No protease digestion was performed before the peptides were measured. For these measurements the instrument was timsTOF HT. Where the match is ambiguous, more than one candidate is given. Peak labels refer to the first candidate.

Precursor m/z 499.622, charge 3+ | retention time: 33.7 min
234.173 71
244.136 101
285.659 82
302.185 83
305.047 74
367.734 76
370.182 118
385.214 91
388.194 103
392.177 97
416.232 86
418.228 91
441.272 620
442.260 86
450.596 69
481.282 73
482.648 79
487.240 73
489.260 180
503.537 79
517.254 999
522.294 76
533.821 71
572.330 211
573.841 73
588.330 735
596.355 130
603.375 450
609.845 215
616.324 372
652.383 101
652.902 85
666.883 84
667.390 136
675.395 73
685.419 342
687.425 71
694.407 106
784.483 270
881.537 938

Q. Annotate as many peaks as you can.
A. 416.232 y3; 572.330 y4; 685.419 y5; 784.483 y6; 881.537 y7; 441.272 y7^2+; 244.136 b2; 517.254 b4; 616.324 b5; 609.845 b10^2+; 489.260 a4; 588.330 a5; 603.375 internal PVIRH

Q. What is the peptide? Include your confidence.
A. RSWSVPVIRHLF - near certain

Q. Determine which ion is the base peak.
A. The ion at m/z 517.254 is b4, corresponding to the first 4 residues (RSWS), charge 1+.